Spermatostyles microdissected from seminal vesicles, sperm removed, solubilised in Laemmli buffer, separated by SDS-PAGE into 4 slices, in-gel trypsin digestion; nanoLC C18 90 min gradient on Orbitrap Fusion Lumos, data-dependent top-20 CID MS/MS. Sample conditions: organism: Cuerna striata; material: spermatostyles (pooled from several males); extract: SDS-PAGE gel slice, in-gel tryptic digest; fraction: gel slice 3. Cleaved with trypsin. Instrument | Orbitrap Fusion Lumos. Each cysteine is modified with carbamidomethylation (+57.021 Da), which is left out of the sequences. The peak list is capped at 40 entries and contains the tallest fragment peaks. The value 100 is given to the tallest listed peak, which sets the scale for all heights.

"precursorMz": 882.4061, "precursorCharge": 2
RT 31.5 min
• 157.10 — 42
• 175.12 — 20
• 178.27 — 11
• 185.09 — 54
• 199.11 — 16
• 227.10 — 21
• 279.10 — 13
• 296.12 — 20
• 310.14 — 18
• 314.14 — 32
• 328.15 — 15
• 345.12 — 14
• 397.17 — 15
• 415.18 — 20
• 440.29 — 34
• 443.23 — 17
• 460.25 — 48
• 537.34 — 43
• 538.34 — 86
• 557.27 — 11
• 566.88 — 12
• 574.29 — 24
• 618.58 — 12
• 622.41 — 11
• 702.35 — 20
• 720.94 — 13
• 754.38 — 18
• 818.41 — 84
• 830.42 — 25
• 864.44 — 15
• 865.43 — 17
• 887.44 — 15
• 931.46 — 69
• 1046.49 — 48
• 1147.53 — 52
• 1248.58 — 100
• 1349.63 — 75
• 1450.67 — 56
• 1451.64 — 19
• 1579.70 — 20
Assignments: y1 = 175.12; y4 = 460.25; y5 = 574.29; y6 = 702.35; y7 = 830.42; y8 = 931.46; y9 = 1046.49; y10 = 1147.53; y11 = 1248.58; y12 = 1349.63; y13 = 1450.67; y14 = 1579.70; b2 = 185.09; b3 = 314.14; b4 = 415.18; y4-NH3 = 443.23; y5-NH3 = 557.27; b3-H2O = 296.12; b4-H2O = 397.17; a2 = 157.10; int PT = 199.11; int PE = 227.10; int PET-H2O = 310.14; int PET = 328.15
Top candidate: SPETTTTDTQQNPTSR
Est. probability: 99%
Modifications: none | Chemical formula: C69H114N22O32 | Matched intensity: 67% | Bond coverage: 12 of 15 | From protein: Uncharacterized protein (g.37067, A0A1B6G8X0) | Residues: 139-154 | Observed mass: 1762.798 Da | Order taken from the database: S1-P2, P13-S15